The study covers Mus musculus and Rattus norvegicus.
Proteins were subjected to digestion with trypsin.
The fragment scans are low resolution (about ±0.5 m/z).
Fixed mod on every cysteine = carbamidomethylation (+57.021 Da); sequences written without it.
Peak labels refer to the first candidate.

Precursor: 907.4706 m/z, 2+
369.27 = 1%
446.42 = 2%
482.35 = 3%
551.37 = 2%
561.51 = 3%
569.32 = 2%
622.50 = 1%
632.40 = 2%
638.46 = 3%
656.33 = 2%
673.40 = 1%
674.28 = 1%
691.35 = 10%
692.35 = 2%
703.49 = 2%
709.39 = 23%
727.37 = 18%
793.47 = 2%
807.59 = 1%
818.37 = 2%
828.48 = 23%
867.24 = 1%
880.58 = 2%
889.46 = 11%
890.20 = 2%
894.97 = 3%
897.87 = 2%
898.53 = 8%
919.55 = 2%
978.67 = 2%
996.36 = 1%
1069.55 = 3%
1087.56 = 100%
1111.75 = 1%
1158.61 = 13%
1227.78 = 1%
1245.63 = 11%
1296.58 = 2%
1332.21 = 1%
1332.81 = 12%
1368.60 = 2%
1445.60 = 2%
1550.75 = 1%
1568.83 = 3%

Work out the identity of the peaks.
{"446.42": "y4", "561.51": "y5", "632.40": "y6", "703.49": "y7", "818.37": "y8", "919.55": "y9", "1087.56": "y11", "1158.61": "y12", "1245.63": "y13", "1332.81": "y14", "1445.60": "y15", "828.48": "y17²⁺", "482.35": "b5", "656.33": "b7", "727.37": "b8", "1568.83": "b17", "1069.55": "y11-H2O", "551.37": "b6-H2O", "638.46": "b7-H2O", "709.39": "b8-H2O", "898.53": "parent-H2O²⁺"}

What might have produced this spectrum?
* ASPLLSSAPATDAADSIAR: 99%